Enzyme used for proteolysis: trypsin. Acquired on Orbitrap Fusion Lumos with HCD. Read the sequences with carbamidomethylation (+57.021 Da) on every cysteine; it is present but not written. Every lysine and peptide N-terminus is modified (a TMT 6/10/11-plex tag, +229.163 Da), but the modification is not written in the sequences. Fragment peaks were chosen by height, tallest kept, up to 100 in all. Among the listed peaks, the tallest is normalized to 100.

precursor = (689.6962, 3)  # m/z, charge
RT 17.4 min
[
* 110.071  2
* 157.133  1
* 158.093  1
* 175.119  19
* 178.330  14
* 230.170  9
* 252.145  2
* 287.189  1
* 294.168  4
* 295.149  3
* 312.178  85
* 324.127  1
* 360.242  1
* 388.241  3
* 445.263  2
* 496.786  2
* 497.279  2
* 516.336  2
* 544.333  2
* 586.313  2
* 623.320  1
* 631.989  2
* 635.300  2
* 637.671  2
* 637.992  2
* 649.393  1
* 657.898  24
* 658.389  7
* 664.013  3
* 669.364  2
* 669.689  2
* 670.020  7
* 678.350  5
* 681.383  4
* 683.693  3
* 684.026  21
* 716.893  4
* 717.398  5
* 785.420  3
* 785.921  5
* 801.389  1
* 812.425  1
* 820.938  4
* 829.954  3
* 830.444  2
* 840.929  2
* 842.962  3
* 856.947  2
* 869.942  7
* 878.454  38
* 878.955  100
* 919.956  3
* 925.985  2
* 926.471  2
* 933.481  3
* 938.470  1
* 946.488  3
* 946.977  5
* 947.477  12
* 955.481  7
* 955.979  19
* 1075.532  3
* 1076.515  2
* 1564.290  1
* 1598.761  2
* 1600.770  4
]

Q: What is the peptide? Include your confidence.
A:
#1 GTGVNSNSEKHADHR (99%)

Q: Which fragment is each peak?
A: 175.12 y1, 312.18 y2, 635.30 y5, 496.79 y6 2+, 287.19 b1, 388.24 b2, 445.26 b3, 544.33 b4, 946.49 b8, 1075.53 b9, 716.89 b10 2+, 785.42 b11 2+, 820.94 b12 2+, 878.45 b13 2+, 946.98 b14 2+, 158.09 y1-NH3, 294.17 y2-H2O, 295.15 y2-NH3, 812.43 b12-NH3 2+, 869.94 b13-NH3 2+, 938.47 b14-NH3 2+, 360.24 a2, 516.34 a4, 683.69 p-H2O 3+, 684.03 p-NH3 3+, 110.07 Imm-H, 230.17 cleaved tag, 717.40 b10 2+ isotope, 785.92 b11 2+ isotope

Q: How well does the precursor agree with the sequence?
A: With a calculated m/z of 689.6959, the error comes to +0.4 ppm.

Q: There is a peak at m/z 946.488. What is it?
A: That's b8 at m/z 946.488, in other words the first 8 residues (GTGVNSNS), charge 1+.

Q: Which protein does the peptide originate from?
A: Biorientation of chromosomes in cell division protein 1-like 1 (BOD1L1, Q8NFC6), residues 1186 to 1200.